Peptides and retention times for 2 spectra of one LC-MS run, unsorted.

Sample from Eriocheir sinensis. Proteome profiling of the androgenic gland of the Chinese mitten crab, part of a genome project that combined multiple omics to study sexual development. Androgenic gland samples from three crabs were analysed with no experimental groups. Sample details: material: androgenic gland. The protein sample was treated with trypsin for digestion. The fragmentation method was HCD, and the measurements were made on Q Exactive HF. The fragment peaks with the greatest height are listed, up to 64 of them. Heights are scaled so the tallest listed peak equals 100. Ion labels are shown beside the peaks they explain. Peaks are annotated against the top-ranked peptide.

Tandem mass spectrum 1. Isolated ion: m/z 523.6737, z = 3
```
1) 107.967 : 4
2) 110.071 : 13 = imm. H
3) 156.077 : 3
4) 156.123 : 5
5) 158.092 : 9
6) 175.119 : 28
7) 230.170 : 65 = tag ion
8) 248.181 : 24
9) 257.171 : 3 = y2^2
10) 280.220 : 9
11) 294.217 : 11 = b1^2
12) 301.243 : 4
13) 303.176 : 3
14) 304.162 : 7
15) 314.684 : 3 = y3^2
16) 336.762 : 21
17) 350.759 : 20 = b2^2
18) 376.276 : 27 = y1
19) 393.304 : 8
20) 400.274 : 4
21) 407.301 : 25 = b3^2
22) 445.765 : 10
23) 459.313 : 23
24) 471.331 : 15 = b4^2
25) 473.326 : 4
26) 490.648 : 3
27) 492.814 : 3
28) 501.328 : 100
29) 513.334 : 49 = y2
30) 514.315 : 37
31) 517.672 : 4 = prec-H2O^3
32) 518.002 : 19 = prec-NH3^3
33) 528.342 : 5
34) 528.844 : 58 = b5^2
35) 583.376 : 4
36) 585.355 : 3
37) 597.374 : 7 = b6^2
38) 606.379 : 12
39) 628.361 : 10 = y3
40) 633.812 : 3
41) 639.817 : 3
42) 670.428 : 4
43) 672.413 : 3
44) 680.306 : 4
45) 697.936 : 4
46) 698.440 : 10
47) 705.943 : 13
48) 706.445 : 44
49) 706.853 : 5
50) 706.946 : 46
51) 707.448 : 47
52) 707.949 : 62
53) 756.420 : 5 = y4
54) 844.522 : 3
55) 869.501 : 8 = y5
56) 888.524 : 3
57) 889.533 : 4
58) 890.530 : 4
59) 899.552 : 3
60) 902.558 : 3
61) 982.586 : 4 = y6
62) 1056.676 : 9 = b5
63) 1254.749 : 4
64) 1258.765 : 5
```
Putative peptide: [TMT6plex]-K[TMT6plex]ILQDHK[TMT6plex]
P(correct): 0.99
Elution time: 19.8 minutes

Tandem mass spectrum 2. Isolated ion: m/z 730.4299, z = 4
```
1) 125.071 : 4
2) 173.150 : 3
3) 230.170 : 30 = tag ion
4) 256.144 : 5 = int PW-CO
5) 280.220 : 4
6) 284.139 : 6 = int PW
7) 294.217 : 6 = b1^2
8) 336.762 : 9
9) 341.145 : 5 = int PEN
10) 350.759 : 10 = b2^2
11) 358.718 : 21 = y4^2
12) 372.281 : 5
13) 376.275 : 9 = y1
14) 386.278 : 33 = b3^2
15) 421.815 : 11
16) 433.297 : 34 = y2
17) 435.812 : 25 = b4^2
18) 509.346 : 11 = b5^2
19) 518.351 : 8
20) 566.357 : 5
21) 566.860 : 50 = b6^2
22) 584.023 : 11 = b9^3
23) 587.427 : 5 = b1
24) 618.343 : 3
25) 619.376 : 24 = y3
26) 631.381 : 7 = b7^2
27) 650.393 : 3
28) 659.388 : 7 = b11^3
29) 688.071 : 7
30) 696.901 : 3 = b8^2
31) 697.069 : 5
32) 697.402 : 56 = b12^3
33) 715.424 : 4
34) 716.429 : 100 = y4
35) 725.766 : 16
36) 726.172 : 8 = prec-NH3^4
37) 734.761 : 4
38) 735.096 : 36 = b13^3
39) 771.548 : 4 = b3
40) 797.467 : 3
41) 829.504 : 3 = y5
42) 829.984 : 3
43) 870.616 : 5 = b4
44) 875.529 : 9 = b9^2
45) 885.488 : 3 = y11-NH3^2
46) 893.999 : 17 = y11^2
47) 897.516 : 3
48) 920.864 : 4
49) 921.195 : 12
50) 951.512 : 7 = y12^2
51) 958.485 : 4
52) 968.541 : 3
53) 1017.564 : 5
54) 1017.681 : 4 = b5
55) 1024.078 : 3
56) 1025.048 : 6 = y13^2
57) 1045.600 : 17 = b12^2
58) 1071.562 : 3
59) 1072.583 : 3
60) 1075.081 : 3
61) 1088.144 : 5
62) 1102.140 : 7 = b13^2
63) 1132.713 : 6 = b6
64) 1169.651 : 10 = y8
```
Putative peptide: [TMT6plex]-K[TMT6plex]IAVFN[Deamidated]EMK[TMT6plex]PENIPWGK[TMT6plex]
P(correct): 0.99
Elution time: 48.1 minutes